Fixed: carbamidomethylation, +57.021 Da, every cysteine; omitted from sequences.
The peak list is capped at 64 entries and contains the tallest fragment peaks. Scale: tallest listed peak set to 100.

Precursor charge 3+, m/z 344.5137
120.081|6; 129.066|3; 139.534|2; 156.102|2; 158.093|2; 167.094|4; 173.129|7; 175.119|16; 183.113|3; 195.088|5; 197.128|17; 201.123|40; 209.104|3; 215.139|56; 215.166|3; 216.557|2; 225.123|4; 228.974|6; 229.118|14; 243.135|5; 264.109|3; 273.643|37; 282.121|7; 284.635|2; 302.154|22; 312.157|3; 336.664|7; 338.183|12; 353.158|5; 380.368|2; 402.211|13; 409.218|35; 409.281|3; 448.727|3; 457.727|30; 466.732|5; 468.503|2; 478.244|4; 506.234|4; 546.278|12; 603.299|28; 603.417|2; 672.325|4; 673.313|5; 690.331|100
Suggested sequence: VEISGHAYR (very strong)
PTMs: none | Theoretical neutral mass: 1030.5196 Da | Cleavages seen: 8 of 8 | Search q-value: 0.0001 | Observed mass: 1030.519 Da | Residues whose order the peaks leave open: none
Assigned peaks:
158.093,y1-NH3
167.094,GH-CO internal
175.119,y1
195.088,GH internal
201.123,a2
209.104,HA internal
215.139,EI-CO internal
225.123,EI-H2O internal
229.118,b2
243.135,EI internal
264.109,SGH-H2O internal
273.643,y4^2
282.121,SGH internal
302.154,y5^2
312.157,b6^2
336.664,y6-H2O^2
338.183,y2
353.158,SGHA internal
402.211,y7^2
409.218,y3
457.727,y8-H2O^2
466.732,y8^2
546.278,y4
603.299,y5
672.325,y6-H2O
690.331,y6

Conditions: Sample conditions: organism: Metallosphaera javensis; material: whole cells; treatment: none (host monoculture). The digesting enzyme was trypsin. Note that the data were acquired on Orbitrap Exploris 480 with HCD fragmentation.